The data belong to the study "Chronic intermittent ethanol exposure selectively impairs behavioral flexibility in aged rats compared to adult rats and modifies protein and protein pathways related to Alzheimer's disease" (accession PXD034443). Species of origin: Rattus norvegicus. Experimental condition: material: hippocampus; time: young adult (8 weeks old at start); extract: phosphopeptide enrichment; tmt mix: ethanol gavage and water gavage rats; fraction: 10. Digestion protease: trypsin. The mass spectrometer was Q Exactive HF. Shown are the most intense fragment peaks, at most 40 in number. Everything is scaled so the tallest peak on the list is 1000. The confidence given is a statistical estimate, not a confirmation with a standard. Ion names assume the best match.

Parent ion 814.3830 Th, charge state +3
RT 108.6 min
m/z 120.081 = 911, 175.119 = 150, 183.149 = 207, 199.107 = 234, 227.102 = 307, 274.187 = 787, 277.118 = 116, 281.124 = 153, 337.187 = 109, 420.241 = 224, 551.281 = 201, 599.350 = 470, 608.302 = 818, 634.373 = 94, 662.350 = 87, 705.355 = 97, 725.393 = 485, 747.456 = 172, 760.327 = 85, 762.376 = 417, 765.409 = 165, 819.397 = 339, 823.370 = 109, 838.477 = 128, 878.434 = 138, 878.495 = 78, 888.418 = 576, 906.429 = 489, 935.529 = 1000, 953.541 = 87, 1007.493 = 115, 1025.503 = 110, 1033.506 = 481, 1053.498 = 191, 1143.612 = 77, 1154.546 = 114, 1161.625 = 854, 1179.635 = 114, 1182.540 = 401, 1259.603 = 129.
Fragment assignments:
- immonium F, 120.081
- y1, 175.119
- int EP-CO, 199.107
- int EP, 227.102
- y2, 274.187
- int FE, 277.118
- b1, 420.241
- b2, 551.281
- y5, 599.350
- b3, 608.302
- b4, 705.355
- y7-H3PO4, 725.393
- b5, 762.376
- b6, 819.397
- y7, 823.370
- y8-H3PO4, 838.477
- a7, 878.434
- b7-H2O, 888.418
- b7, 906.429
- y9-H3PO4, 935.529
- a8, 1025.503
- y9, 1033.506
- b8, 1053.498
- a9, 1154.546
- y11-H3PO4, 1161.625
- b9, 1182.540
- y11, 1259.603
Top hit: (tmtpro)-DMGPGGSFEPEPLGS(ph)PLDVR (confidence 99%)
Monoisotopic mass: 2440.1306 Da | Mass error: -1.4 ppm | Share of listed intensity explained: 87% | Cleavages seen: 14 of 19 | Source protein: Kelch repeat and BTB domain containing 11 (Kbtbd11, D4A5J1) | Protein positions: 592-611 | Protein's organism: Rattus norvegicus | Precursor neutral mass: 2440.127 Da | Residues whose order the peaks leave open: P10-E11, P12-L13, G14-S15, P16-D18